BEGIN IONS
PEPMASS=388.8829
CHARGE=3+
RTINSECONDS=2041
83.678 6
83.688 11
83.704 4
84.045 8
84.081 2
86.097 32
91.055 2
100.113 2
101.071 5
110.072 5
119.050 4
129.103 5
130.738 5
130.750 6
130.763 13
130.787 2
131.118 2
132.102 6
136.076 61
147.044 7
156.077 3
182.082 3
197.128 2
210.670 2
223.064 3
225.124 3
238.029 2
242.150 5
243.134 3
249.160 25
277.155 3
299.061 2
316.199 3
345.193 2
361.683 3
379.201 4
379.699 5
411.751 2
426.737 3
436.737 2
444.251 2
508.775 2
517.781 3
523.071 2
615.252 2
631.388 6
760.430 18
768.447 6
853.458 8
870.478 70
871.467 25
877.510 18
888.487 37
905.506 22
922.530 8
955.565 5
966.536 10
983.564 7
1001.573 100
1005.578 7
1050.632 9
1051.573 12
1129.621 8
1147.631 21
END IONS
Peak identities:
132.10	y1 +L
631.39	y5
316.20	y5++
760.43	y6 +E
888.49	y7 +Q
1001.57	y8 +L
277.16	b2 +YL
870.48	y7-H2O
871.47	y7-NH3
983.56	y8-H2O
249.16	a2
242.15	LQ internal
84.05	Imm-E-H2O
84.08	Imm-K-NH3
86.10	Imm-L/I
101.07	Imm-Q
136.08	Imm-Y
Best hit: YLQEKRNTL (99%)
PTMs: none
Formula: C51H85N15O16
Calculated monoisotopic mass: 1163.6299 Da
Precursor mass error: -2.6 ppm
Bond coverage: 5 of 8
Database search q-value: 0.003
Protein's organism: Homo sapiens
Precursor neutral mass: 1163.627 Da

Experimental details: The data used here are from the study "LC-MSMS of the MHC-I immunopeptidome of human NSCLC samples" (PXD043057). The analysed material came from Homo sapiens. Experimental condition: material: lung tumor tissue; clinical group: non-small cell lung carcinoma; extract: MHC class I immunoprecipitation (W6/32), eluted peptides. Note that the peptides were measured with no protease digestion. The instrument was orbitrap.